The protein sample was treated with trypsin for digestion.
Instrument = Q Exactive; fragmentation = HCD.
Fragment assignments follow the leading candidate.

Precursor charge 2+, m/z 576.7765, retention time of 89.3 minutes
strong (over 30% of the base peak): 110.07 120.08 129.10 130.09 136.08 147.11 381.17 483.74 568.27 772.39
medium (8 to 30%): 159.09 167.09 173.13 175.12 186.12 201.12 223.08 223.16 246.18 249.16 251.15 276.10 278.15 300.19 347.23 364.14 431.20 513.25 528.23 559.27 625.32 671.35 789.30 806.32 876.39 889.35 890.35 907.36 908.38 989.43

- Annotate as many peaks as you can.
  y1+ +K at 147.11, y2+ +V at 246.18, y3+ +T at 347.23, y5+ +YD at 625.32, y6+ +F at 772.39, y7++ +H[Carbamidomethyl] at 483.74, b2+ +WH[Carbamidomethyl] at 381.17, b3+ +F at 528.23, b5+ +YD at 806.32, b6+ +T at 907.36, y1-H2O+ at 129.10, y1-NH3+ at 130.09, b6-H2O+ at 889.35, parent-NH3++ at 568.27, internal TV-CO at 173.13, internal TV at 201.12, Imm-H at 110.07, Imm-F at 120.08, Imm-Y at 136.08, Imm-W at 159.09

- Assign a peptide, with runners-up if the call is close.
  WH[Carbamidomethyl]FYDTVK
Assignment confidence: 0.90

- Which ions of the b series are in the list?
  b2, b3, b5 and b6.